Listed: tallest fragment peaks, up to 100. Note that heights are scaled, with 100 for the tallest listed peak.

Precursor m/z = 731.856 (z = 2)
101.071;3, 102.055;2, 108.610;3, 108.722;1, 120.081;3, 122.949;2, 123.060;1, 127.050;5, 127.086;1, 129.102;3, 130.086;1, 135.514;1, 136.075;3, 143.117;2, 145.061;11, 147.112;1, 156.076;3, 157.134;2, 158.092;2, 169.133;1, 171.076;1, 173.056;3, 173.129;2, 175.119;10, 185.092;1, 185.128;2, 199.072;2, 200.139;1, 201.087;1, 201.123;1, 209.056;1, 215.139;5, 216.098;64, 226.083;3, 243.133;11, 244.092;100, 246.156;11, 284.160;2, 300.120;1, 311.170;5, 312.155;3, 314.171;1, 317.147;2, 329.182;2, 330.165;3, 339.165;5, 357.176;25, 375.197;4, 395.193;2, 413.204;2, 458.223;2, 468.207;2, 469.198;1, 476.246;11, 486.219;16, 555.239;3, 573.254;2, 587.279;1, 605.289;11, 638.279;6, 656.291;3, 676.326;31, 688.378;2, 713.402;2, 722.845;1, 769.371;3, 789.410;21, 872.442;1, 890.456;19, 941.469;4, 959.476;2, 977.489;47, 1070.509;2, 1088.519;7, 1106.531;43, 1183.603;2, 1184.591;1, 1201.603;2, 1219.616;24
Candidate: D(cam)ALESTLAETEAR (prob. 55%) / (cam)-DALESTLAETEAR (prob. 30%)
The peaks do not settle the modification site.
Source protein: Keratin, type I cuticular Ha5 (KRT35, Q92764) | Location: 335-347 | Observed mass: 1461.697 Da
Interpreted peaks (best match):
| m/z | ion |
|---|---|
| 102.06 | E immonium |
| 145.06 | a1 |
| 157.13 | internal AL-CO |
| 158.09 | y1-NH3 |
| 175.12 | y1 |
| 185.13 | internal AL |
| 201.09 | internal AE |
| 215.14 | internal TL |
| 216.10 | a2 |
| 226.08 | b2-H2O |
| 243.13 | internal LE |
| 244.09 | b2 |
| 246.16 | y2 |
| 312.16 | internal LES-H2O |
| 314.17 | internal ALE |
| 329.18 | a3 |
| 330.17 | internal LES |
| 339.17 | b3-H2O |
| 357.18 | b3 |
| 375.20 | y3 |
| 458.22 | a4 |
| 468.21 | b4-H2O |
| 476.25 | y4 |
| 486.22 | b4 |
| 555.24 | b5-H2O |
| 573.25 | b5 |
| 587.28 | y5-H2O |
| 605.29 | y5 |
| 656.29 | b6-H2O |
| 676.33 | y6 |
| 722.85 | precursor-H2O++ |
| 769.37 | b7-H2O |
| 789.41 | y7 |
| 872.44 | y8-H2O |
| 890.46 | y8 |
| 959.48 | y9-H2O |
| 977.49 | y9 |
| 1070.51 | b10-H2O |
| 1088.52 | b10 |
| 1106.53 | y10 |
| 1201.60 | y11-H2O |
| 1219.62 | y11 |

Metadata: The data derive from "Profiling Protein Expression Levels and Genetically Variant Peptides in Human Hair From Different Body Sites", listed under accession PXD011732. The sample analysed here came from Homo sapiens. Hair shafts were rinsed and heated overnight in sodium dodecanoate buffer with dithioerythritol, alkylated with iodoacetamide, and detergent was removed by ethyl acetate extraction; trypsin digestion; nanoLC-MS/MS on a Q Exactive Orbitrap. Proteins were proteolysed with trypsin. Precursors were fragmented using HCD; instrument: Q Exactive.